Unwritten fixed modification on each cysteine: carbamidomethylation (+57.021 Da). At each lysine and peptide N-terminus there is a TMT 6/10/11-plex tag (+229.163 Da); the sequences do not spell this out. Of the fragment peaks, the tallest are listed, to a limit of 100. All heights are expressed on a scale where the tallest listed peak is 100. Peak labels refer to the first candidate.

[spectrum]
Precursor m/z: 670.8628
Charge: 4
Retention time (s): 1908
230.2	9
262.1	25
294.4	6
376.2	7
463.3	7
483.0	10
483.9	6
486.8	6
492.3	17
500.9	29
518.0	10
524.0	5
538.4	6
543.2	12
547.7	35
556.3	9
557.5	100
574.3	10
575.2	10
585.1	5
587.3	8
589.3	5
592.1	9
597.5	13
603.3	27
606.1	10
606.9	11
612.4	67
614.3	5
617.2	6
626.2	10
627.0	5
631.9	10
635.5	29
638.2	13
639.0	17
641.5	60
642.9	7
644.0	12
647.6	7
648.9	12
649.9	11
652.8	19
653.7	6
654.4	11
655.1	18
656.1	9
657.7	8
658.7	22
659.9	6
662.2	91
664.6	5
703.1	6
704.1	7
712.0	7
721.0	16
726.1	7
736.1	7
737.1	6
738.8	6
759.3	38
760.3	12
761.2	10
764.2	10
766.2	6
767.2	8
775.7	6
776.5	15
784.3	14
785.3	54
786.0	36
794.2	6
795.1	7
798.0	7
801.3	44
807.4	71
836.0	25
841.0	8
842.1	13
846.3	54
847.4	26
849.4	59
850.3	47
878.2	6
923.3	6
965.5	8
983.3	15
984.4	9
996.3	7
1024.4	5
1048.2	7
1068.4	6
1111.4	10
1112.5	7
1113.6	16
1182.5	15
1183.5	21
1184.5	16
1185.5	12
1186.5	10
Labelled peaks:
y2+ +SR	262.1
y5+ +ALE	575.2
y7+ +SP	759.3
y8+ +S	846.3
y9+ +H	983.3
y10+ +Q	1111.4
y10++	556.3
y14++	784.3
b1+ +K	587.3
b5++	500.9
b6+ +I	1113.6
b6++	557.5
b7++ +P	606.1
b9++ +ET	721.0
b11++ +EQ	849.4
b12+++ +H	612.4
b13+++ +S	641.5
b17+++	764.2
b18+++ +E	807.4
y6-NH3+	655.1
b10-H2O++	776.5
b10++ or b3+	785.3
y6-NH3+ 13C	656.1
y7+ 13C	760.3
y8+ 13C	847.4
y9+ 13C	984.4
y10+ 13C	1112.5
Best hit: KPTSQIPETEQHSSPALESR - 0.99
Calculated monoisotopic mass: 2679.4234 Da
Mass error: -0.5 ppm
Explained intensity: 46%
Bond coverage: 12 of 19
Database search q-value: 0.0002
Residues whose order the peaks leave open: P2-Q5, E8-T9, S14-P15, A16-L17, S19-R20

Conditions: Species sampled: Sus scrofa domesticus. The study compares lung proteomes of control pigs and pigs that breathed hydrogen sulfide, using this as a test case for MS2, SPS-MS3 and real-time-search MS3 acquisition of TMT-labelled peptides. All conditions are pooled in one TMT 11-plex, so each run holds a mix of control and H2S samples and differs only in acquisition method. Digested with trypsin. Peptides were fragmented with CID and the spectra were recorded on Orbitrap Fusion Lumos. Low-resolution MS/MS; allow 0.5 m/z on fragment masses.